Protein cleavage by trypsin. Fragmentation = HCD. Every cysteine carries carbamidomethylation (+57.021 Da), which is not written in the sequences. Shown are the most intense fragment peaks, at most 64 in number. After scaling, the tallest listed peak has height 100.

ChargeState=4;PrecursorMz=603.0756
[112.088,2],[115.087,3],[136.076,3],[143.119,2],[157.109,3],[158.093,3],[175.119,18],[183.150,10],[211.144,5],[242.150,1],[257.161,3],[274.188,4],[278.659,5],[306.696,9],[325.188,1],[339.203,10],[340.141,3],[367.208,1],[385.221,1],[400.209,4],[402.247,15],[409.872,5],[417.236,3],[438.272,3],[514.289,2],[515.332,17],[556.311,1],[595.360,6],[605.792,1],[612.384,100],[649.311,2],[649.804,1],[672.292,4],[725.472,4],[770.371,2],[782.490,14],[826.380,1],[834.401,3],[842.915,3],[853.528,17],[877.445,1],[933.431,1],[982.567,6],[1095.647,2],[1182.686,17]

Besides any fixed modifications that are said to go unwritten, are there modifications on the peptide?
The answer is no.

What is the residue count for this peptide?
The peptide has 21 residues.

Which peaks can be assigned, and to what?
112.088 [imm R-17], 157.109 [y1-18], 158.093 [y1-17], 175.119 [y1], 183.150 [internal LP-28], 211.144 [internal LP], 242.150 [internal LQ], 257.161 [y2-17], 274.188 [y2], 278.659 [b4^2], 306.696 [y5^2], 339.203 [internal PLQ], 385.221 [y3-17], 400.209 [b3], 402.247 [y3], 409.872 [b10^3], 438.272 [internal PLQV], 515.332 [y4], 556.311 [b4], 595.360 [y5-17], 605.792 [b10-17^2], 612.384 [y5], 649.311 [b11-17^2], 672.292 [internal PSSRED], 725.472 [y6], 770.371 [b13-17^2], 782.490 [y7], 834.401 [b15-17^2], 842.915 [b15^2], 853.528 [y8], 982.567 [y9], 1095.647 [y10], 1182.686 [y11]

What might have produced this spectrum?
RGWRPSSREDSLEAGLPLQVR, probability 0.99

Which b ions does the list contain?
b3, b4, b10 and b15.

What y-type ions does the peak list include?
y1, y2, y3, y4, y5, y6, y7, y8, y9, y10 and y11.